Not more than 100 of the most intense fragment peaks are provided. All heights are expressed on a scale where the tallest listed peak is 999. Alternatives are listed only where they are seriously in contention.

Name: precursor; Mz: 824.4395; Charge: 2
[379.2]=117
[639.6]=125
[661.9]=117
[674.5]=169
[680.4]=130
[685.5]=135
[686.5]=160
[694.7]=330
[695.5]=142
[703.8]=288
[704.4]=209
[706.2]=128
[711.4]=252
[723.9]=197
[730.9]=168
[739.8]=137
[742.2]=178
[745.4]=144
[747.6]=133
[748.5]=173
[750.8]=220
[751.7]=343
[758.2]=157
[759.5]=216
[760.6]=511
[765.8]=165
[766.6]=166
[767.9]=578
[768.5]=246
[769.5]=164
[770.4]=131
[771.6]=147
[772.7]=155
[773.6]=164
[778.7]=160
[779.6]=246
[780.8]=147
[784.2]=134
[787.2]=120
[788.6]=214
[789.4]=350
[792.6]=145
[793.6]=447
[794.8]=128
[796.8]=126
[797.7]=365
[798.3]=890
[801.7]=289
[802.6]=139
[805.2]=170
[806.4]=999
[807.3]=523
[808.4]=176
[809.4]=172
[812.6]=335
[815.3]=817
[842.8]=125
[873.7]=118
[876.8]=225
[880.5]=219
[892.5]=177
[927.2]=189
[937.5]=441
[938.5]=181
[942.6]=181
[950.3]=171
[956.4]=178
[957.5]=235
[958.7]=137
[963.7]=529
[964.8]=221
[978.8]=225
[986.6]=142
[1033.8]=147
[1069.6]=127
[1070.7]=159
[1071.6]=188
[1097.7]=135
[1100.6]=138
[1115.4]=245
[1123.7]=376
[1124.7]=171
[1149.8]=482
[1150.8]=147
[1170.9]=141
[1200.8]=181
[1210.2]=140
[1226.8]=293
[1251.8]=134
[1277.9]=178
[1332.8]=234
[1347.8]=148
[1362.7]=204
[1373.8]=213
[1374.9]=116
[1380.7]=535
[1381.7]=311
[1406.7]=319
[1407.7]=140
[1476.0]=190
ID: unassigned
Neutral mass: 1646.864 Da

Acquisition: Sampled organism(s): Staphylococcus aureus subsp. aureus str. Newman. Proteolytic enzyme: trypsin. The fragments were produced by CID. Fragment masses are of low resolution, good to about 0.5 m/z.